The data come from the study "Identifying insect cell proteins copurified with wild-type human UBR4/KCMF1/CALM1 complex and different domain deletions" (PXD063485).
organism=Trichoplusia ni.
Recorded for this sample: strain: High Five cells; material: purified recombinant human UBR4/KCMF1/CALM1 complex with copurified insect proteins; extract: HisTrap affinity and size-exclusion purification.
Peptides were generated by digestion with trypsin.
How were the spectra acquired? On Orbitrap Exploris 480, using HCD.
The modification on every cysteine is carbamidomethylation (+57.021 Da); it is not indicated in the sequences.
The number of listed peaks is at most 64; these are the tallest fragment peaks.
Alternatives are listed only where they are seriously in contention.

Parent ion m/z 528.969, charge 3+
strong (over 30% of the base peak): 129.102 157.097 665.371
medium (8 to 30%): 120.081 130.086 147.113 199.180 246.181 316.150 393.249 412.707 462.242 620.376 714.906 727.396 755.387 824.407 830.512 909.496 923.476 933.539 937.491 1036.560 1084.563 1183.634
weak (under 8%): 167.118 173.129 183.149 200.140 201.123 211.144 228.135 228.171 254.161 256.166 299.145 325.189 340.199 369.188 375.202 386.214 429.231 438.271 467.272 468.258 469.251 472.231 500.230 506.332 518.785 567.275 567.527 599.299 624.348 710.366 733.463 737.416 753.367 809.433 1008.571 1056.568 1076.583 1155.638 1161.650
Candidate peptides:
1. GVVPRDMPLNIFVK, 99%
Modifications: none; Molecular formula: C73H121N19O18S; Share of listed intensity explained: 63%; Bonds covered: 11 of 13; Protein's organism: Trichoplusia ni; Stretches of unproven order: G1-V2, P4-R5
Assigned peaks:
mz,ion
129.102,a2
665.371,y11^2+
157.097,b2
120.081,F immonium
714.906,y12^2+
147.113,y1
130.086,y1-17
393.249,y3
755.387,b7
246.181,y2
620.376,y5
830.512,y7
727.396,a7
624.348,b6
211.144,int(PL)
710.366,int(PRDMPL)
183.149,int(PL-28)
228.135,int(LN)
500.230,int(PRDM)
256.166,b3
438.271,int(PLNI)
733.463,y6
200.140,int(LN-28)
468.258,int(VPRD)
254.161,int(PR)
369.188,b7-18^2+
1076.583,y9
325.189,int(PLN)
506.332,y4
375.202,int(NIF)
228.171,a3